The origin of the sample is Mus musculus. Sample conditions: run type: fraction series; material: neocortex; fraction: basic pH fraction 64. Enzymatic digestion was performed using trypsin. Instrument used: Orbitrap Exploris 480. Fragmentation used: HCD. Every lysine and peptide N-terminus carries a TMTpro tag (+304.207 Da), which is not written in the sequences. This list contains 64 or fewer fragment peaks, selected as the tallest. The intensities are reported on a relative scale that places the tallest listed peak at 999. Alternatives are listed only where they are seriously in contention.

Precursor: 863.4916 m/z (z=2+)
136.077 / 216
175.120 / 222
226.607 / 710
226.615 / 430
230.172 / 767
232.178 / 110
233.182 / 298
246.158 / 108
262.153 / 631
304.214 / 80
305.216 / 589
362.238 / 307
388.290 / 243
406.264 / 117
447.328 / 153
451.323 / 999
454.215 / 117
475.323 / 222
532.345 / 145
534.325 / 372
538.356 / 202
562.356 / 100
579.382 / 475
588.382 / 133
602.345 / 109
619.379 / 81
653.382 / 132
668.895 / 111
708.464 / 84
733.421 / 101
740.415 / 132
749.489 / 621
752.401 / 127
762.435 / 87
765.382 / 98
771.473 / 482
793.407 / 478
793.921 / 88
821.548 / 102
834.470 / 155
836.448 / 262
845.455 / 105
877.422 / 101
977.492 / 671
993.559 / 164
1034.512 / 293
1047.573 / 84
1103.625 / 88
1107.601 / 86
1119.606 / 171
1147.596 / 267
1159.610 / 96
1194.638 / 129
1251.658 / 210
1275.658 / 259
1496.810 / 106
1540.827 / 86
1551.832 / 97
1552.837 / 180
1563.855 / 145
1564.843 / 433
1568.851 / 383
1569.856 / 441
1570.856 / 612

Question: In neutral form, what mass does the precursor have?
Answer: Neutral mass: 1724.969 Da; formula: (m/z − 1.00728) × 2.

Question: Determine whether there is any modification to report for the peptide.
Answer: No.

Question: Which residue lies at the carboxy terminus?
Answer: Lysine (K)

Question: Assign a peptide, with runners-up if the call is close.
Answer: GLGSNEDGLQK
How sure: confident, 99%

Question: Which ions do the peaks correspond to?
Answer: 305.216: tag ion, 362.238: b1+, 447.328: a2+, 451.323: y1+, 475.323: b2+, 532.345: b3+, 562.356: y2-NH3+, 579.382: y2+, 619.379: b4+, 733.421: b5+, 749.489: y4+, 977.492: b7+, 993.559: y6+, 1034.512: b8+, 1107.601: y7+, 1119.606: a9+, 1147.596: b9+, 1194.638: y8+, 1251.658: y9+, 1275.658: b10+